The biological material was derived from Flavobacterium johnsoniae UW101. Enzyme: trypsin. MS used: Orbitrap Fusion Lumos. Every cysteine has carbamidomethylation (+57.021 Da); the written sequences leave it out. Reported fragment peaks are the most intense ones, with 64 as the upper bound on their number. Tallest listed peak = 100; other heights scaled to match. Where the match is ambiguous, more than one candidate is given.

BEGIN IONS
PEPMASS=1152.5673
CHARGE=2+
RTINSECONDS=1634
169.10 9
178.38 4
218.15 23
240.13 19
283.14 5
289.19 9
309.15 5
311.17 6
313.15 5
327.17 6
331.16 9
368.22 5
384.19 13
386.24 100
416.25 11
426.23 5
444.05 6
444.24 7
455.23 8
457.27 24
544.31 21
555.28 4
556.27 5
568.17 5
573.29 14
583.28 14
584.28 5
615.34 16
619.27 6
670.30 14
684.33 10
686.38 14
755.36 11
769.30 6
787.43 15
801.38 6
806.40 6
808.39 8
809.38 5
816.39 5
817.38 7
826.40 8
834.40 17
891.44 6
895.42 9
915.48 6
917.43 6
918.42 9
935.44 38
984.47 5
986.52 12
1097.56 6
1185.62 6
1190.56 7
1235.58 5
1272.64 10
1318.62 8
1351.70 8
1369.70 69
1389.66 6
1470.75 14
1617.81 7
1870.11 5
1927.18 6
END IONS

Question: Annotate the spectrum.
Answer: 218.15 -> y2 +AK, 289.19 -> y3 +A, 386.24 -> y4 +P, 457.27 -> y5 +A, 544.31 -> y6 +S, 615.34 -> y7 +A, 686.38 -> y8 +A, 787.43 -> y9 +T, 915.48 -> y10 +Q, 986.52 -> y11 +A, 1185.62 -> y13 +AQ, 1272.64 -> y14 +S, 1369.70 -> y15 +P, 1470.75 -> y16 +T, 1617.81 -> y17 +F, 331.16 -> b3 +KSD, 444.24 -> b4 +I, 573.29 -> b5 +E, 834.40 -> b7 +NF, 935.44 -> b8 +T, 1190.56 -> b11 +PSA, 1318.62 -> b12 +Q, 1389.66 -> b13 +A, 368.22 -> y4-H2O, 1097.56 -> y12-NH3, 1351.70 -> y15-H2O, 313.15 -> b3-H2O, 426.23 -> b4-H2O, 555.28 -> b5-H2O, 670.30 -> b6-NH3, 816.39 -> b7-H2O, 917.43 -> b8-H2O, 918.42 -> b8-NH3, 801.38 -> b15-NH3^2+, 416.25 -> a4, 806.40 -> a7, 169.10 -> int AP, 240.13 -> int APA, 311.17 -> int APAA, 327.17 -> int ASAP, 384.19 -> int PSAQ, 455.23 -> int PSAQA, 583.28 -> int PSAQAQ

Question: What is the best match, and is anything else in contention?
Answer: KSDIENFTPSAQAQTAASAPAAK (prob. 0.99)